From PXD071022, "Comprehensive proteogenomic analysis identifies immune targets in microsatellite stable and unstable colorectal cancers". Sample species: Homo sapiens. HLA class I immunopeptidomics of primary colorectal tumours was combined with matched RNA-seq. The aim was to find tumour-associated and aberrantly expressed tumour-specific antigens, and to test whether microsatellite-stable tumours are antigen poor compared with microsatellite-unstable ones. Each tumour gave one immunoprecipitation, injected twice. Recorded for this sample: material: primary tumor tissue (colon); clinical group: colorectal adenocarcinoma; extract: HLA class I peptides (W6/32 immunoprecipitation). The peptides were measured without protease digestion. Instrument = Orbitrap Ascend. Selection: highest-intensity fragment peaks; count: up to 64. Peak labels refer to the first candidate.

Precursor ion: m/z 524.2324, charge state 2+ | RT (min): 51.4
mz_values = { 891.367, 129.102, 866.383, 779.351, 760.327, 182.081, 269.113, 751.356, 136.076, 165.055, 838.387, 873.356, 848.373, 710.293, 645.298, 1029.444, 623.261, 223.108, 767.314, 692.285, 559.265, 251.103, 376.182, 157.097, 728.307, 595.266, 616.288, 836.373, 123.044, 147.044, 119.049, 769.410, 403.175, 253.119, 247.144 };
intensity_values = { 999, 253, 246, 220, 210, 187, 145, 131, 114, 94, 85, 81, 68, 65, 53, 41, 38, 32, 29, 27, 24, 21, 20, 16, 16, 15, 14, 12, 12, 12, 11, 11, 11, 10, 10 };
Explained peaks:
  182.081 y(1)
  269.113 y(2)
  645.298 y(5)
  760.327 y(6)
  891.367 y(7)
  157.097 b(2)
  559.265 b(5)
  616.288 b(6)
  779.351 b(7)
  866.383 b(8)
  251.103 y(2)-H2O
  873.356 y(7)-H2O
  848.373 b(8)-H2O
  129.102 a(2)
  751.356 a(7)
  838.387 a(8)
  403.175 MDR internal
  136.076 Y immonium
Likeliest peptide: GVMDRGYSY, 0.99
Modified residues: none
Formula: C45H66N12O15S
Precursor mass error: +1.1 ppm
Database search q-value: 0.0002
From protein: Proteasome subunit beta type-5 (PSMB5, P28074)
Location: 196-204
Neutral mass: 1046.450 Da
Order taken from the database: G1-V2